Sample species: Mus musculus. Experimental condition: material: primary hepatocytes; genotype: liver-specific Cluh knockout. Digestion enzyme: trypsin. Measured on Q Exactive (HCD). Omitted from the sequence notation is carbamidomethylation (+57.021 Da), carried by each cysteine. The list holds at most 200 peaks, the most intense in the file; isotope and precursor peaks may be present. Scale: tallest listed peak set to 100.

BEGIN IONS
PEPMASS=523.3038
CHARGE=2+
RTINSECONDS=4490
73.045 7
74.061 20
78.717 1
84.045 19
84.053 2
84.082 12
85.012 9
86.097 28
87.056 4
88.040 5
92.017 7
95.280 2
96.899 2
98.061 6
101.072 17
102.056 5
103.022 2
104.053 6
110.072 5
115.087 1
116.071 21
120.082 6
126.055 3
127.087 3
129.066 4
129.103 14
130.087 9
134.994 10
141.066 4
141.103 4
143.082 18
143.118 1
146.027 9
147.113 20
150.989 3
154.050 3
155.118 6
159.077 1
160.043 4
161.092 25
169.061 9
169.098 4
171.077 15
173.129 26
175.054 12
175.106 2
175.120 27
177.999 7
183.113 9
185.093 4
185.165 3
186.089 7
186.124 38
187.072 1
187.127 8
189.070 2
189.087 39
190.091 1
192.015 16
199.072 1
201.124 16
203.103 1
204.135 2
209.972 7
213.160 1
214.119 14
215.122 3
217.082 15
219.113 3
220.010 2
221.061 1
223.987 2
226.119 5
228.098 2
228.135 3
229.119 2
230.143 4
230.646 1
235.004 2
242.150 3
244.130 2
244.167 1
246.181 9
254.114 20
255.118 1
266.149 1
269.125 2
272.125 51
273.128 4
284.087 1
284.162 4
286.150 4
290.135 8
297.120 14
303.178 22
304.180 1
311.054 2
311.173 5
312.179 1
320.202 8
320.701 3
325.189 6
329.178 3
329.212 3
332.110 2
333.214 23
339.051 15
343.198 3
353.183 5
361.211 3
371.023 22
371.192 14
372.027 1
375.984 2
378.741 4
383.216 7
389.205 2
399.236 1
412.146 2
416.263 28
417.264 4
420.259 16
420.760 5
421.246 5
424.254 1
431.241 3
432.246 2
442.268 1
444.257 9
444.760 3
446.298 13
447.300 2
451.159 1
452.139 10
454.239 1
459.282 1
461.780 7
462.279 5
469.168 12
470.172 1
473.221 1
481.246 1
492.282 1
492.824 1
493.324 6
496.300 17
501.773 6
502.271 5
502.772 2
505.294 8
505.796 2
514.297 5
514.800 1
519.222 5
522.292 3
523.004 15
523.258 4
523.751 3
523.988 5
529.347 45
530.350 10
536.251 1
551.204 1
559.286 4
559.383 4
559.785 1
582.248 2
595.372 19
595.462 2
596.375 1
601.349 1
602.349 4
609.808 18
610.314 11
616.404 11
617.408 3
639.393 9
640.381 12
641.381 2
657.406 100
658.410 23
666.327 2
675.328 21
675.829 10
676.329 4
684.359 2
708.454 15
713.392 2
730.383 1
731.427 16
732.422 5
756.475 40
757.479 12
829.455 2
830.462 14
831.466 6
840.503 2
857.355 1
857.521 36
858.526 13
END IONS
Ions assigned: 175.12 y1 +R, 303.18 y2 +Q, 416.26 y3 +L, 529.35 y4 +L, 657.41 y5 +Q, 756.48 y6 +V, 378.74 y6^2, 857.52 y7 +T, 189.09 b2 +ST, 290.14 b3 +T, 389.21 b4 +V, 286.15 y2-17, 399.24 y3-17, 640.38 y5-17, 840.50 y7-17, 420.26 y7-18^2, 171.08 b2-18, 272.13 b3-18, 371.19 b4-18, 161.09 a2, 361.21 a4, 514.30 p-18^2, 442.27 int. TVQL, 74.06 imm(T), 84.05 imm(Q-17), 86.10 imm(L/I), 101.07 imm(Q), 190.09 b2 isotope, 273.13 b3-18 isotope, 304.18 y2 isotope, 417.26 y3 isotope, 420.76 y7-18^2 isotope, 514.80 p-18^2 isotope, 530.35 y4 isotope, 641.38 y5-17 isotope, 658.41 y5 isotope, 757.48 y6 isotope, 858.53 y7 isotope
Plausible peptides: {"STTVQLLQR": "99%"}
Molecular formula: C44H80N14O15
Monoisotopic mass: 1044.5928 Da
Explained intensity: 40%
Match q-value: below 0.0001
Residues the ladder does not order: S1-T2